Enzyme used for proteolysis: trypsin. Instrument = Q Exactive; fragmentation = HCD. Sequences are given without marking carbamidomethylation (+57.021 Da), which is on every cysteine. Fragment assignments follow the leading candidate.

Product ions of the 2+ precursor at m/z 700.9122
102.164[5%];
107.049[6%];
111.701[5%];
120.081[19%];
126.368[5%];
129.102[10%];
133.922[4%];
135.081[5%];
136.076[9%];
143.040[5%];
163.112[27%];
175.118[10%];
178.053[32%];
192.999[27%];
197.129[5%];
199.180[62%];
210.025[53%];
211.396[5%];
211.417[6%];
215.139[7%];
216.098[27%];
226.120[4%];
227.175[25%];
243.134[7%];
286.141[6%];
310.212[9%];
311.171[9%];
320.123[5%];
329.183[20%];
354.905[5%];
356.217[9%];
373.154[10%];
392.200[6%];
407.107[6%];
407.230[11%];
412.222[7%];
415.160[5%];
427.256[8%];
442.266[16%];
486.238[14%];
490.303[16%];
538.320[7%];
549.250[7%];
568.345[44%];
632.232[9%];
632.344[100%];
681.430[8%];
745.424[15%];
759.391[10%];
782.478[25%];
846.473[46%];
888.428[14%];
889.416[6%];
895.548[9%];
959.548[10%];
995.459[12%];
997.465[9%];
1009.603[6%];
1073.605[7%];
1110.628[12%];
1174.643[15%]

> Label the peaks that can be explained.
{"632.344": "y5", "199.180": "a2", "846.473": "y7", "568.345": "y5-CH4SO", "782.478": "y7-CH4SO", "227.175": "b2", "329.183": "int. ITN", "442.266": "b4", "1174.643": "y10", "745.424": "y6", "486.238": "int. LPQM(+15.99)", "407.230": "y3", "129.102": "y1-H2O", "373.154": "int. PQM(+15.99)", "959.548": "y8", "311.171": "int. ITN-H2O", "310.212": "b3-H2O", "681.430": "y6-CH4SO", "538.320": "b5-NH3", "1073.605": "y9", "1009.603": "y9-CH4SO"}

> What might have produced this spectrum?
LITNLTLPQM(+15.99)IK [confident, 99%]

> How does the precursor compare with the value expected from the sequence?
Error in ppm: -0.7 (calculated m/z 700.9127).